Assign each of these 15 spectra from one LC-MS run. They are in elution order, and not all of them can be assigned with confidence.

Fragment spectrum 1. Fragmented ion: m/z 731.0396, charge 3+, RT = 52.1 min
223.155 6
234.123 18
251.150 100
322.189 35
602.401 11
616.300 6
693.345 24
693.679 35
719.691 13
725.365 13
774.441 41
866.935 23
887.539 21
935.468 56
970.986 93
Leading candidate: LHAHDEANQC(cam)KIGDKVSIR
Reliability: very likely, 90%
Mass error: +0.3 ppm
Explained intensity: 93%
Order taken from the database: D5-K11, G13-D14, K15-R19
Matched peaks:
223.155 6 a2
234.123 18 none
251.150 100 b2
322.189 35 b3
602.401 11 y5
616.300 6 none
693.345 24 y18+++
693.679 35 y18+++ 13C
719.691 13 none
725.365 13 precursor-NH3+++
774.441 41 y7
866.935 23 y15++
887.539 21 y8
935.468 56 y16++
970.986 93 y17++

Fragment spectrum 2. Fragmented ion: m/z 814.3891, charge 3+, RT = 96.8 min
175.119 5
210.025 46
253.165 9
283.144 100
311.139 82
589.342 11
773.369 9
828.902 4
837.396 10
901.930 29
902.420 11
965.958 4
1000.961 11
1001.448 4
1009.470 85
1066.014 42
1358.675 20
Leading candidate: FYISQEQNYENGELHGTQKR
Reliability: very likely, 90%
Mass error: +1.9 ppm
Explained intensity: 80%
Order taken from the database: F1-Y2, N8-H15, G16-K19
Matched peaks:
175.119 5 y1
210.025 46 none
253.165 9 none
283.144 100 a2
311.139 82 b2
589.342 11 y5
773.369 9 y13++
828.902 4 none
837.396 10 y14++
901.930 29 y15++
902.420 11 none
965.958 4 y16++
1000.961 11 y17-NH3++
1001.448 4 none
1009.470 85 y17++
1066.014 42 y18++
1358.675 20 none

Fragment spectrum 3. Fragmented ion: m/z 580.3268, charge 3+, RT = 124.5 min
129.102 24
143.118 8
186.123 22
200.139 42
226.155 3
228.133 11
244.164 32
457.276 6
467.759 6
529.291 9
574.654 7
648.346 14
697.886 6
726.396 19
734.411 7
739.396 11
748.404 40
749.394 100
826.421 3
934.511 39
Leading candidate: RMQLPAELRAEVTPK
Reliability: very likely, 90%
Mass error: +1.5 ppm
Explained intensity: 38%
Order taken from the database: R1-L4, P5-E7, L8-E11, P14-K15
Matched peaks:
129.102 24 y1-H2O
143.118 8 none
186.123 22 none
200.139 42 none
226.155 3 y2-H2O
228.133 11 none
244.164 32 y2
457.276 6 y8++
467.759 6 none
529.291 9 b4
574.654 7 precursor-NH3+++
648.346 14 b11++
697.886 6 b12++
726.396 19 none
734.411 7 none
739.396 11 b13-H2O++
748.404 40 b13++
749.394 100 none
826.421 3 b7
934.511 39 none

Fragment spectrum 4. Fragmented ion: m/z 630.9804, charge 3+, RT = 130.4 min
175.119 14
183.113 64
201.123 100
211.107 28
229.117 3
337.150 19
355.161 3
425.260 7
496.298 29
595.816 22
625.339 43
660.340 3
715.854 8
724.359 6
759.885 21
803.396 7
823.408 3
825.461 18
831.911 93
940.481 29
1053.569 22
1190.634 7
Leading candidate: EVGSAQEHLDSIEAHLR
Reliability: near certain, 99%
Mass error: -2.0 ppm
Explained intensity: 85%
Order taken from the database: E1-V2, S11-I12, H15-L16
Matched peaks:
175.119 14 y1
183.113 64 none
201.123 100 a2
211.107 28 b2-H2O
229.117 3 b2
337.150 19 none
355.161 3 b4-H2O
425.260 7 y3
496.298 29 y4
595.816 22 y10++
625.339 43 y5
660.340 3 y11++
715.854 8 y12-NH3++
724.359 6 y12++
759.885 21 y13++
803.396 7 y14++
823.408 3 y15-NH3++
825.461 18 y7
831.911 93 y15++
940.481 29 y8
1053.569 22 y9
1190.634 7 y10

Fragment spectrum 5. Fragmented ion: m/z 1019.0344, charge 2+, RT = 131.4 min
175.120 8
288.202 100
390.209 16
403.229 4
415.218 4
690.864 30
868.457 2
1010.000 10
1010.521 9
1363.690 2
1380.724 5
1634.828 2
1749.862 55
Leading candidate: ATELLEPAVAAAPERDDLR
Reliability: very likely, 90%
Mass error: +0.2 ppm
Explained intensity: 88%
Order taken from the database: A1-L4, L5-E6, P7-D16
Matched peaks:
175.120 8 y1
288.202 100 y2
390.209 16 none
403.229 4 y3
415.218 4 b4
690.864 30 y13++
868.457 2 none
1010.000 10 none
1010.521 9 precursor-NH3++
1363.690 2 none
1380.724 5 y13
1634.828 2 b16
1749.862 55 b17

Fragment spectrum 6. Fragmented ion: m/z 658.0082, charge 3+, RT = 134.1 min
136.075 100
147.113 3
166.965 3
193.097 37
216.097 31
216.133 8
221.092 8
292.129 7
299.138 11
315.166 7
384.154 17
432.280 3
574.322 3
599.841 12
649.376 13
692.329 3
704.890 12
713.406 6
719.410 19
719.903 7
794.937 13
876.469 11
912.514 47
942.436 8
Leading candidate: GYYYQVASKPLQGIAADK
Reliability: very likely, 90%
Mass error: -3.8 ppm
Explained intensity: 78%
Order taken from the database: G1-Y2, A7-K9, P10-Q12, G13-D17
Matched peaks:
136.075 100 Y immonium
147.113 3 y1
166.965 3 none
193.097 37 a2
216.097 31 none
216.133 8 int SK
221.092 8 b2
292.129 7 int YQ
299.138 11 none
315.166 7 y3-H2O
384.154 17 b3
432.280 3 none
574.322 3 y6
599.841 12 y12++
649.376 13 y13++
692.329 3 none
704.890 12 y14-NH3++
713.406 6 y14++
719.410 19 none
719.903 7 none
794.937 13 y15++
876.469 11 y16++
912.514 47 y9
942.436 8 none

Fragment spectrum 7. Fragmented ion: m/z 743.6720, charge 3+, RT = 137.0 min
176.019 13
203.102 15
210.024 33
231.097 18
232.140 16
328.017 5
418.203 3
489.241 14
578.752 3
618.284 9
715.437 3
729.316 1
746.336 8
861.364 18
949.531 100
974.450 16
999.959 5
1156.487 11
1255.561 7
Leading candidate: TEMTEEHLNAVLDQEAADGR
Reliability: very likely, 90%
Mass error: -3.3 ppm
Explained intensity: 49%
Order taken from the database: T1-E2, M3-A10, A17-D18, G19-R20
Matched peaks:
176.019 13 none
203.102 15 a2
210.024 33 none
231.097 18 b2
232.140 16 y2
328.017 5 none
418.203 3 y4
489.241 14 y5
578.752 3 b10++
618.284 9 y6
715.437 3 none
729.316 1 y7-NH3
746.336 8 y7
861.364 18 y8
949.531 100 none
974.450 16 y9
999.959 5 y18++
1156.487 11 b10
1255.561 7 b11

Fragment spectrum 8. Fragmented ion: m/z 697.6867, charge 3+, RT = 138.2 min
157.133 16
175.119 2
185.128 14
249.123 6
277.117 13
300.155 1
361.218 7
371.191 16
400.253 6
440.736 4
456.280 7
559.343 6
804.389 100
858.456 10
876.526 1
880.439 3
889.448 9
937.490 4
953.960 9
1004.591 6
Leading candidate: ALEGIPNVSSGADTRFDSVR
Reliability: very likely, 90%
Mass error: -0.5 ppm
Explained intensity: 75%
Order taken from the database: A1-L2, P6-D13, T14-D17, S18-V19
Matched peaks:
157.133 16 a2
175.119 2 y1
185.128 14 b2
249.123 6 none
277.117 13 none
300.155 1 int LEG
361.218 7 y3
371.191 16 b4
400.253 6 none
440.736 4 y7++
456.280 7 none
559.343 6 none
804.389 100 y15++
858.456 10 none
876.526 1 none
880.439 3 y17-H2O++
889.448 9 y17++
937.490 4 none
953.960 9 y18++
1004.591 6 none

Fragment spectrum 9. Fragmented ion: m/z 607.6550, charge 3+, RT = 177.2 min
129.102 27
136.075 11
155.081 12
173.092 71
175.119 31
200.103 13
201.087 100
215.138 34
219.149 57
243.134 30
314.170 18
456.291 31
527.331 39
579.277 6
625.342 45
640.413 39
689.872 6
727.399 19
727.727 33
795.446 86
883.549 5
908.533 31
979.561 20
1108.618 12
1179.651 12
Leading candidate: AELEAQAEALGLAELHR
Reliability: near certain, 99%
Mass error: +0.2 ppm
Explained intensity: 65%
Order taken from the database: A1-E2, A5-Q6, G11-L12, A13-H16
Matched peaks:
129.102 27 none
136.075 11 none
155.081 12 none
173.092 71 a2
175.119 31 y1
200.103 13 int AQ
201.087 100 b2
215.138 34 int EL-CO
219.149 57 none
243.134 30 int EL
314.170 18 b3
456.291 31 none
527.331 39 none
579.277 6 none
625.342 45 y5
640.413 39 none
689.872 6 y13++
727.399 19 none
727.727 33 none
795.446 86 y7
883.549 5 none
908.533 31 y8
979.561 20 y9
1108.618 12 y10
1179.651 12 y11

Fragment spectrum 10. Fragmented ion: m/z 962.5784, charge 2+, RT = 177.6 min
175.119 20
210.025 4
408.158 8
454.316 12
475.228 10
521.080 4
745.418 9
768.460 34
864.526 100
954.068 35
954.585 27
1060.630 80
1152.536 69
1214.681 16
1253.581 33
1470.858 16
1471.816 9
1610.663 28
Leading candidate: ALIRPVVDFPKPGVIFR
Reliability: toss-up, 60%
Matched peaks:
175.119 20 y1
210.025 4 none
408.158 8 none
454.316 12 b4
475.228 10 none
521.080 4 none
745.418 9 none
768.460 34 none
864.526 100 b8
954.068 35 precursor-NH3++
954.585 27 none
1060.630 80 y9
1152.536 69 none
1214.681 16 none
1253.581 33 none
1470.858 16 y13
1471.816 9 none
1610.663 28 none

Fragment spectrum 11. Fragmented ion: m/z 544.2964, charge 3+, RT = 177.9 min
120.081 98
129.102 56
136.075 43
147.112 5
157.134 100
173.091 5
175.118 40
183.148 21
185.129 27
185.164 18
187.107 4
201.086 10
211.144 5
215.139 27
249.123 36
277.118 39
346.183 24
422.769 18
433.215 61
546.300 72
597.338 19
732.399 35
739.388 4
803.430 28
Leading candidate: AIGSADLTVASVLSGNR
Reliability: very likely, 90%
Mass error: -0.8 ppm
Explained intensity: 53%
Order taken from the database: A1-I2, G3-V9, S11-V12, G15-N16
Matched peaks:
120.081 98 none
129.102 56 none
136.075 43 none
147.112 5 none
157.134 100 a2
173.091 5 none
175.118 40 y1
183.148 21 none
185.129 27 b2
185.164 18 none
187.107 4 int SV
201.086 10 none
211.144 5 none
215.139 27 int LT
249.123 36 none
277.118 39 none
346.183 24 y3
422.769 18 none
433.215 61 y4
546.300 72 y5
597.338 19 none
732.399 35 y7
739.388 4 none
803.430 28 y8

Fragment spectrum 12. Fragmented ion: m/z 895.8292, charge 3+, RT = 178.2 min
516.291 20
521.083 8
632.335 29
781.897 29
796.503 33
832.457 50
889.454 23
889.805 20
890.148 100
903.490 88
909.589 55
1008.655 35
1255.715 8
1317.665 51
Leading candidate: RVVITGLGIVSC(cam)LGNDKATVTENLR
Reliability: very likely, 90%
Mass error: +0.5 ppm
Explained intensity: 85%
Order taken from the database: R1-G8, S11-C12, G14-D16, T19-V20, T21-R25
Matched peaks:
516.291 20 y9++
521.083 8 none
632.335 29 y5
781.897 29 none
796.503 33 b8
832.457 50 y7
889.454 23 none
889.805 20 none
890.148 100 precursor-NH3+++
903.490 88 y8
909.589 55 b9
1008.655 35 b10
1255.715 8 b12
1317.665 51 y12

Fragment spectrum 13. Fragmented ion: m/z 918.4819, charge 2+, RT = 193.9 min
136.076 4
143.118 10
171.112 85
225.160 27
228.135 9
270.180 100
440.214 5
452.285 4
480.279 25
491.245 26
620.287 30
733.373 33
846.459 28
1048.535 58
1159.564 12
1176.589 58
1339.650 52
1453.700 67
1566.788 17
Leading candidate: VAVLNYQMALLESDAAK
Reliability: near certain, 99%
Mass error: -0.3 ppm
Explained intensity: 94%
Order taken from the database: V1-A2, M8-A9, S13-K17
Matched peaks:
136.076 4 Y immonium
143.118 10 a2
171.112 85 b2
225.160 27 none
228.135 9 int LN
270.180 100 b3
440.214 5 none
452.285 4 none
480.279 25 b5-NH3
491.245 26 y5
620.287 30 y6
733.373 33 y7
846.459 28 y8
1048.535 58 y10
1159.564 12 y11-NH3
1176.589 58 y11
1339.650 52 y12
1453.700 67 y13
1566.788 17 y14

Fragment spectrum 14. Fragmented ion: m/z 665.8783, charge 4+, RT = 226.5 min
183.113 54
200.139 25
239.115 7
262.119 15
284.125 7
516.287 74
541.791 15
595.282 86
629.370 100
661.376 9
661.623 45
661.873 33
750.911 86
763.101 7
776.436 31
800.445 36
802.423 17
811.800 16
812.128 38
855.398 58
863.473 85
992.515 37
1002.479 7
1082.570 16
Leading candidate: QVFNFALIKVPAHLHELLDASGLK
Reliability: toss-up, 60%
Matched peaks:
183.113 54 none
200.139 25 a2
239.115 7 none
262.119 15 int FN
284.125 7 none
516.287 74 none
541.791 15 y10++
595.282 86 none
629.370 100 b11++
661.376 9 precursor-H2O++++
661.623 45 precursor-NH3++++
661.873 33 precursor-NH3++++ 13C
750.911 86 y14++
763.101 7 none
776.436 31 none
800.445 36 y15++
802.423 17 b7-H2O
811.800 16 y22+++
812.128 38 y22+++ 13C
855.398 58 none
863.473 85 none
992.515 37 none
1002.479 7 none
1082.570 16 y10

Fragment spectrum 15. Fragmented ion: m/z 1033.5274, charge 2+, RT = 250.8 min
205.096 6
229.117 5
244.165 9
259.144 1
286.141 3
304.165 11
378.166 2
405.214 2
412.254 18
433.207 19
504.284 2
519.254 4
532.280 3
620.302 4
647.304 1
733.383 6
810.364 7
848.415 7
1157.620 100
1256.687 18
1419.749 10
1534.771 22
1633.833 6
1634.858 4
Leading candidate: FGVEVDYVPLVDLTGWEK
Reliability: near certain, 99%
Mass error: -0.3 ppm
Explained intensity: 88%
Order taken from the database: F1-G2, P9-V11, G15-K18
Matched peaks:
205.096 6 b2
229.117 5 int VE
244.165 9 none
259.144 1 none
286.141 3 int GVE
304.165 11 b3
378.166 2 int VDY
405.214 2 a4
412.254 18 none
433.207 19 b4
504.284 2 none
519.254 4 y4
532.280 3 b5
620.302 4 y5
647.304 1 b6
733.383 6 y6
810.364 7 b7
848.415 7 y7
1157.620 100 y10
1256.687 18 y11
1419.749 10 y12
1534.771 22 y13
1633.833 6 y14
1634.858 4 none

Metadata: Taxon: Pseudomonas putida KT2440. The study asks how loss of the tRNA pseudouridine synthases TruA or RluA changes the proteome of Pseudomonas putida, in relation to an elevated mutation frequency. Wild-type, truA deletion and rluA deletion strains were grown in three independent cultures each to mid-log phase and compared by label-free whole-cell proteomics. The sample: strain: PaW85 (KT2440 isogenic); material: whole cells; genotype: rluA deletion; medium: M9 glucose + casamino acids; time: mid-log phase. Protein cleavage by trypsin. The experiment used LTQ Orbitrap XL as its mass spectrometer.